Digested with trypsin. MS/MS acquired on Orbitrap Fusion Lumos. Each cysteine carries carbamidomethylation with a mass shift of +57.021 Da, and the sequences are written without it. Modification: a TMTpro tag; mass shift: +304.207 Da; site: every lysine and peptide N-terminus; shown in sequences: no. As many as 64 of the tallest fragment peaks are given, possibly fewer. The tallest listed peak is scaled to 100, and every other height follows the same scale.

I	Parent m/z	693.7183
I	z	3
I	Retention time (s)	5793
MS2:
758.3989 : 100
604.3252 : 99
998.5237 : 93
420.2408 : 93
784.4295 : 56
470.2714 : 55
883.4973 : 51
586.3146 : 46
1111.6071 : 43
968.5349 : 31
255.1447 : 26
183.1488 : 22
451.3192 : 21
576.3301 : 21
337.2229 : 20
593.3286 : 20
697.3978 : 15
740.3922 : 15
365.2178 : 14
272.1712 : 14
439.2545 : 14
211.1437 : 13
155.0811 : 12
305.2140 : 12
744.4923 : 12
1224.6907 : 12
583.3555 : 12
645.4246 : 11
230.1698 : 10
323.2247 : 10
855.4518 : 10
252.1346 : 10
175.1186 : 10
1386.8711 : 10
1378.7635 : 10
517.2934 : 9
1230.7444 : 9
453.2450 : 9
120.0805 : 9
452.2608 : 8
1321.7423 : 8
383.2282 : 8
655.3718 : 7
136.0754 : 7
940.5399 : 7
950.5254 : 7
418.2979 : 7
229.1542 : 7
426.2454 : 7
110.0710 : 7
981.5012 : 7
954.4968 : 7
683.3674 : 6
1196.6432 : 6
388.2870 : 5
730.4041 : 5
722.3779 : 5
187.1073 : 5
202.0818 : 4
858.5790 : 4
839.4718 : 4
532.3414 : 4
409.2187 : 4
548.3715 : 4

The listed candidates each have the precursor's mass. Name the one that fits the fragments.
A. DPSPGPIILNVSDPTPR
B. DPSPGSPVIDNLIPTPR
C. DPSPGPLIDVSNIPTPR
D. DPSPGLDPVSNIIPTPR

C
Ion types: b and y; matched: 14 for A, 10 for B, 19 for C and 10 for D.

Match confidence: 99%
Peak annotations: 175.12 = y1, 272.17 = y2, 470.27 = y4, 583.36 = y5, 697.40 = y6, 784.43 = y7, 883.50 = y8, 998.52 = y9, 1111.61 = y10, 1224.69 = y11, 1321.74 = y12, 1378.76 = y13, 420.24 = b1, 517.29 = b2, 604.33 = b3, 758.40 = b5, 855.45 = b6, 968.53 = b7, 1196.64 = b9, 255.14 = y2-NH3, 452.26 = y4-H2O, 453.25 = y4-NH3, 981.50 = y9-NH3, 586.31 = b3-H2O, 683.37 = b4-H2O, 740.39 = b5-H2O, 950.53 = b7-H2O, 576.33 = a3, 730.40 = a5, 940.54 = a7, 155.08 = PG internal, 183.15 = PL-CO internal, 187.11 = VS internal, 202.08 = SN internal, 211.14 = PL internal, 252.13 = PGP internal, 365.22 = PGPL internal, 439.25 = PLID internal, 593.33 = PGPLID internal, 305.21 = intact tag